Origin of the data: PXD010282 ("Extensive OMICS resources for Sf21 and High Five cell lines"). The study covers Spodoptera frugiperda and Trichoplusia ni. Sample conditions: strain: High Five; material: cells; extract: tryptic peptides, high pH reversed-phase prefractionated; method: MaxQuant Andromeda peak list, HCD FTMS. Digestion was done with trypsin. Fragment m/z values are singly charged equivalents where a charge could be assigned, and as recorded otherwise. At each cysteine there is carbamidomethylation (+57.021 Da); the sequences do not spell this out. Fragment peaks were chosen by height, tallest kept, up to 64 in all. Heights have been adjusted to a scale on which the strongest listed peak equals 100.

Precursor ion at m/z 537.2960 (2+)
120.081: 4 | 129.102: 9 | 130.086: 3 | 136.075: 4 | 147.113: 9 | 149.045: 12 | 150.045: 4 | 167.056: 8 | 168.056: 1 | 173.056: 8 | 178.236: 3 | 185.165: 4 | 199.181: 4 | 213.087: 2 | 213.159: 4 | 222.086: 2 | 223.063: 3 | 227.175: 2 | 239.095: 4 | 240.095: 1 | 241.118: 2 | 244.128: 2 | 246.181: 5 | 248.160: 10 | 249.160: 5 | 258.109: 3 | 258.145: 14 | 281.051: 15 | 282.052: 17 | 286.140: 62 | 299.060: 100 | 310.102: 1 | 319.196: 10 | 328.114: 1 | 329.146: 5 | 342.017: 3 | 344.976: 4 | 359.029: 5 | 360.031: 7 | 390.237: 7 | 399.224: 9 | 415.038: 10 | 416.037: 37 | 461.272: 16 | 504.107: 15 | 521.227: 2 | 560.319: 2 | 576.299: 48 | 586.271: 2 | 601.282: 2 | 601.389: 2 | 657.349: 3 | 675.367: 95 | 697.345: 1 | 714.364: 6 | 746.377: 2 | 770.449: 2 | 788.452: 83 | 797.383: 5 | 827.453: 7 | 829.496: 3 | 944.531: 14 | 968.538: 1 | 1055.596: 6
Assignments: 129.10 y1-H2O, 130.09 y1-NH3, 147.11 y1, 173.06 b2, 185.17 LV-CO internal, 199.18 LL-CO internal, 213.16 LV internal, 227.18 LL internal, 244.13 AAT internal, 248.16 y2, 258.11 DAA internal, 258.15 a3, 286.14 b3, 319.20 y3, 329.15 DAAA internal, 390.24 y4, 399.22 b4, 461.27 y5, 576.30 y6, 675.37 y7, 770.45 y8-H2O, 788.45 y8
Putative IDs: {"DGLLVDAAATK": "almost certain, 99%"}
PTMs: none; Precursor error: +0.9 ppm; Explained intensity: 55%; Backbone bonds with an ion: 9 of 10; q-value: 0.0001; Protein: Retinoblastoma-like protein 2 (LOC113503846, A0A7E5WN52); Organism: Trichoplusia ni; Order not fixed by the main ion series: D1-G2